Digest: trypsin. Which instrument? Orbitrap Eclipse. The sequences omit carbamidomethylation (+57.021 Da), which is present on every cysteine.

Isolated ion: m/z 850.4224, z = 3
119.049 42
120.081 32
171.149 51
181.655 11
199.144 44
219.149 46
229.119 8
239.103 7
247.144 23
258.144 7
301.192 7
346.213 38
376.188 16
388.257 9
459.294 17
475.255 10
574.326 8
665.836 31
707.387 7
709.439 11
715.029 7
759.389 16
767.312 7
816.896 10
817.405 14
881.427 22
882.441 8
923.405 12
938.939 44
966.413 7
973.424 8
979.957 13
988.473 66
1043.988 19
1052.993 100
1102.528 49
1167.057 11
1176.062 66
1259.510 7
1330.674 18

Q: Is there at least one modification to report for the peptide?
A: No, none.

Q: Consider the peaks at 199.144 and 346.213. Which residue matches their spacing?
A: The spacing of 147.069 matches phenylalanine (F), whose residue mass is 147.068.

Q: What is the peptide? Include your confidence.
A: {"VVFVEVDEDTSAYDRDHIAGAIK": "secure, 99%"}

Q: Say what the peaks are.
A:
ion	m/z
y19 2+	1052.993
y18 2+	988.473
y21 2+	1176.062
a2	171.149
y20 2+	1102.528
internal VF-CO	219.149
y17 2+	938.939
b2	199.144
b3	346.213
immonium F	120.081
internal VF	247.144
y16 2+	881.427
y19-H2O 2+	1043.988
y5	459.294
internal FVE	376.188
y14 2+	759.389
y22 3+	817.405
y18-NH3 2+	979.957
y7	709.439
y21-H2O 2+	1167.057
internal VFVE	475.255
y4	388.257
b5	574.326
internal VE	229.119